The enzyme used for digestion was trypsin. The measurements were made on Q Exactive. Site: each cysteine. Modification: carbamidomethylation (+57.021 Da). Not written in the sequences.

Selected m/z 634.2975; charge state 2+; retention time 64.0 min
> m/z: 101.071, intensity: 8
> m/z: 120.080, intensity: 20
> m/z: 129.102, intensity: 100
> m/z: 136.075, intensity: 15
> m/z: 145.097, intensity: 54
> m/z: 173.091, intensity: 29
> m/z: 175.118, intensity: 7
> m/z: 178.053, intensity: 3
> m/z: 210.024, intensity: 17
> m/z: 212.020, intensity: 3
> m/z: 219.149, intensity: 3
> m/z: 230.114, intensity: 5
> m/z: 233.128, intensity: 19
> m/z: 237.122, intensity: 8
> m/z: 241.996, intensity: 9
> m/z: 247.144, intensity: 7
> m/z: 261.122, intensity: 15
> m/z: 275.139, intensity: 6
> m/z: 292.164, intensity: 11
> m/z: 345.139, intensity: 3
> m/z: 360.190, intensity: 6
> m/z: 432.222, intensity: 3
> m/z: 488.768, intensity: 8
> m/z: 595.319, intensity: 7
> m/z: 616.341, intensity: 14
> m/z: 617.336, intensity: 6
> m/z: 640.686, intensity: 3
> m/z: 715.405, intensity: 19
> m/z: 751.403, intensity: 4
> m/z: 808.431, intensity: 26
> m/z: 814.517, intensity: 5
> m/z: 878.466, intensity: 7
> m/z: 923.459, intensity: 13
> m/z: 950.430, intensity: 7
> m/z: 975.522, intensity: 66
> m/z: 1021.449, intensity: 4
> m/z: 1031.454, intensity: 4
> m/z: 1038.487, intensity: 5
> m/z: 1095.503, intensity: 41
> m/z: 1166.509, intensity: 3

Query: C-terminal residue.
That is alanine (A).

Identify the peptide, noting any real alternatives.
TAGDDGGVRTTFA, confident

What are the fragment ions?
Imm-F at 120.080, a2 at 145.097, b2 at 173.091, b3 at 230.114, y2 at 237.122, b4 at 345.139, y5 at 595.319, y7 at 751.403, y8 at 808.431, y9 at 923.459, y10-NH3 at 1021.449, y10 at 1038.487, y11 at 1095.503

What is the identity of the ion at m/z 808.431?
The signal at m/z 808.431 is annotated y8: the last 8 residues (GGVRTTFA), charge 1+.